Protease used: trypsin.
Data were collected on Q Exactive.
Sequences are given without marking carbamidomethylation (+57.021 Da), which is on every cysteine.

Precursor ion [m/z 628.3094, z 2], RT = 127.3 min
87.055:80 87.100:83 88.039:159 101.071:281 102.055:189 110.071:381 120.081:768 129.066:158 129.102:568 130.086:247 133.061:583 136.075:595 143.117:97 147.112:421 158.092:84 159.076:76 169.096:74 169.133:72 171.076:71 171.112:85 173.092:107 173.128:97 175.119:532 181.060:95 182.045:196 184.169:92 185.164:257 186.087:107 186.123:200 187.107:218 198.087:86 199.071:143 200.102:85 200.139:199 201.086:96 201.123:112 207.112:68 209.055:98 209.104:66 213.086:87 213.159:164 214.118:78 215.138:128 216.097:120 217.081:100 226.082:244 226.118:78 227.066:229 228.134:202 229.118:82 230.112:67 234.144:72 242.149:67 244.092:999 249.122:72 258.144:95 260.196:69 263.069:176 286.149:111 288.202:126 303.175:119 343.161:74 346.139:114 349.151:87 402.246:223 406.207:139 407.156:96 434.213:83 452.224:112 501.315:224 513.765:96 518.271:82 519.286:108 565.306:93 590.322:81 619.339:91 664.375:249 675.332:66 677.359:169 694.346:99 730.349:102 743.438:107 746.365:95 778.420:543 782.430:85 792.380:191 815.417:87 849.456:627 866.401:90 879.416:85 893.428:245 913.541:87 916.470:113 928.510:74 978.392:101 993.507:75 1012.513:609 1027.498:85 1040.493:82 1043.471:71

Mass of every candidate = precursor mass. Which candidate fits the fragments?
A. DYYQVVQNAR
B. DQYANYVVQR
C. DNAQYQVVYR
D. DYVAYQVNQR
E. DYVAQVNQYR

B.

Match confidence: very strong
Peak annotations:
immonium N	87.055
a1+	88.039
immonium Q	101.071
immonium Y	136.075
y1-NH3+	158.092
y1+	175.119
a2+	216.097
b2-H2O+	226.082
b2-NH3+	227.066
b2+	244.092
y2-NH3+	286.149
y2+	303.175
internal-YAN	349.151
y3+	402.246
b3+	407.156
y4+	501.315
y5+	664.375
y6+	778.420
y7+	849.456
y8+	1012.513
Another precursor seems to contribute: DTFTDSAIGSSR [z=2] - b2+ 217.081, y4+ 406.207, y5+ 519.286, y6+ 590.322, y7+ 677.359, y8+ 792.380, y9+ 893.428, y10+ 1040.493